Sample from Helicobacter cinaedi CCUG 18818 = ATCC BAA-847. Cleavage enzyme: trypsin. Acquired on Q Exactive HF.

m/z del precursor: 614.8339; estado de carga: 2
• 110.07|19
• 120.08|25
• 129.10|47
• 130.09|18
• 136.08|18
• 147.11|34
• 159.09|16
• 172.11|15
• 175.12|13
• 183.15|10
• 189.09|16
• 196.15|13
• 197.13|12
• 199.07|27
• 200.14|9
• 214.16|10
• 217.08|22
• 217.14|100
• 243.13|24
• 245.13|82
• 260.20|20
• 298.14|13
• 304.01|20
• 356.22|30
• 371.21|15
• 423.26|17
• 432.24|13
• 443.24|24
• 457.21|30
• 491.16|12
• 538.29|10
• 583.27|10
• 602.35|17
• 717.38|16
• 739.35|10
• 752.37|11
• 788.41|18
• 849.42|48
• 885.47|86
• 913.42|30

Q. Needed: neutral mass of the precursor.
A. Computed: 1227.653 Da. Method: (m/z − 1.00728) × 2.

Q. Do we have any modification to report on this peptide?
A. No modification to report.

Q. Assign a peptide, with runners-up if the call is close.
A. MLVPADGIEGVK
How sure: 99%
Not ruled out: none found

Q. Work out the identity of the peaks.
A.
a2	217.14
y9	885.47
b2	245.13
y1-H2O	129.10
y1	147.11
y9++	443.24
internal-IE	243.13
y8	788.41
y1-NH3	130.09
y6	602.35
y7	717.38
y4	432.24
internal-VP	197.13
internal-PADGIE	583.27

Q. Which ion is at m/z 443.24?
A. Peak at m/z 443.24, assigned y9++: the last 9 residues (PADGIEGVK), charge 2+.

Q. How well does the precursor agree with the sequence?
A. Calc. m/z 614.8339, error -0.1 ppm.

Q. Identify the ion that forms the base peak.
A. At m/z 217.14: a2, corresponding to the first 2 residues (ML), charge 1+, minus CO.

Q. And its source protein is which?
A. Fumarate hydratase (HCBAA847_0869, A0AAI8MND8), residues 158 to 169.